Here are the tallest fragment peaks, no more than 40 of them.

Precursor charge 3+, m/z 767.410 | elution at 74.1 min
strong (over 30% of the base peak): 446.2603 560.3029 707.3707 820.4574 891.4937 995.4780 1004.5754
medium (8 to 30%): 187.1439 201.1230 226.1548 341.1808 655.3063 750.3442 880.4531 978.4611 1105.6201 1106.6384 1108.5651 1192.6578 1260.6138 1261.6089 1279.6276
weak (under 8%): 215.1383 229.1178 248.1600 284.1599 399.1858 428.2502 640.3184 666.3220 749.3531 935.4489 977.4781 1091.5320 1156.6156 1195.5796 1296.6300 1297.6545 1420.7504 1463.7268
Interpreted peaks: 248.1600: y2 +TK, 446.2603: y4 +PT, 560.3029: y5 +N, 707.3707: y6 +F, 820.4574: y7 +L, 891.4937: y8 +A, 1004.5754: y9 +L, 1105.6201: y10 +T, 1192.6578: y11 +S, 1420.7504: y13 +DI, 226.1548: b2 +PK, 341.1808: b3 +D, 666.3220: b6 +PNN, 880.4531: b8 +TI, 995.4780: b9 +D, 1108.5651: b10 +I, 1195.5796: b11 +S, 1296.6300: b12 +T, 428.2502: y4-18, 749.3531: b7-18, 750.3442: b7-17, 977.4781: b9-18, 978.4611: b9-17, 1091.5320: b10-17, 1279.6276: b12-17, 640.3184: b12-17^2, 1463.7268: b14-17, 187.1439: internal TI-28, 201.1230: internal IS, 215.1383: internal TI, 229.1178: internal ID, 655.3063: internal PNNTID
Hits: {"PKDPNNTIDISTLALFNPTTK": "99%"}
Formula: C102H166N26O34
Calculated mass: 2299.2060 Da
Matched intensity: 92%
Backbone bonds with an ion: 14 of 20
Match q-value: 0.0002
Taxon: Sordaria macrospora
Precursor neutral mass: 2299.208 Da
Order taken from the database: P1-K2, P4-N6, T7-I8, P18-T19, T20-K21

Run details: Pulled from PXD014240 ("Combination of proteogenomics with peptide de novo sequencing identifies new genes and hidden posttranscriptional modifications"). Sample organism: Sordaria macrospora. Sample conditions: strain: R19027 (wild type); genotype: wild type; genome: PRJNA391581; material: mycelium; time: 7 days; medium: BMM liquid medium; method: trypsin digestion, pH 8. Protein digestion was performed with trypsin.